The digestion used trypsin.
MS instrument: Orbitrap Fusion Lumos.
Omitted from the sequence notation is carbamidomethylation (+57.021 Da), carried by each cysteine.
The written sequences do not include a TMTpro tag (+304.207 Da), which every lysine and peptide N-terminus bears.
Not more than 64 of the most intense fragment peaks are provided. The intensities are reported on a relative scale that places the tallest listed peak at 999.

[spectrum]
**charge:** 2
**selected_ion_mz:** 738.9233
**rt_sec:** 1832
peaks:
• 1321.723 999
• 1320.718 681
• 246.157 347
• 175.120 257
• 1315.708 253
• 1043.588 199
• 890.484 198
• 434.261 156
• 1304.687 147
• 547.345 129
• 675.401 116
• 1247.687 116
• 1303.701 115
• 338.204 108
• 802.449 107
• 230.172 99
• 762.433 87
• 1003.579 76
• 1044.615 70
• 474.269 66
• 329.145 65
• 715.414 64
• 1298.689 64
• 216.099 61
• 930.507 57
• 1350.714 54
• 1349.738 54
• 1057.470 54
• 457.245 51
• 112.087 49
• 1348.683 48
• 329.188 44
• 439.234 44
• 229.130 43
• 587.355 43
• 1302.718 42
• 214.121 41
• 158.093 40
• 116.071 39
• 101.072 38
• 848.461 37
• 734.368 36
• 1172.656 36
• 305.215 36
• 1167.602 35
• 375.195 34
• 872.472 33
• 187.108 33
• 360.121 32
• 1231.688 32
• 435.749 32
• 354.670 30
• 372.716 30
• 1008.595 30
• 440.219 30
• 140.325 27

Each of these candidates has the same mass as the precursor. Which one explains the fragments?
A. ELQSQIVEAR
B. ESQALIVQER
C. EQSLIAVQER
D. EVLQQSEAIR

The answer is A. Per candidate, the matched b and y ions number 17 for A, 4 for B, 6 for C and 4 for D.

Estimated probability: 99%
Fragment assignments: imm. Q = 101.072; imm. R-NH3 = 112.087; y_1-NH3 = 158.093; y_1 = 175.120; y_2-NH3 = 229.130; y_2 = 246.157; whole tag = 305.215; y_3 = 375.195; b_1 = 434.261; y_4-NH3 = 457.245; y_4 = 474.269; b_2 = 547.345; y_5 = 587.355; b_3 = 675.401; y_6 = 715.414; b_4 = 762.433; y_7 = 802.449; b_5-H2O = 872.472; b_5 = 890.484; y_8 = 930.507; b_6 = 1003.579; y_9 = 1043.588; b_8 = 1231.688; b_9 = 1302.718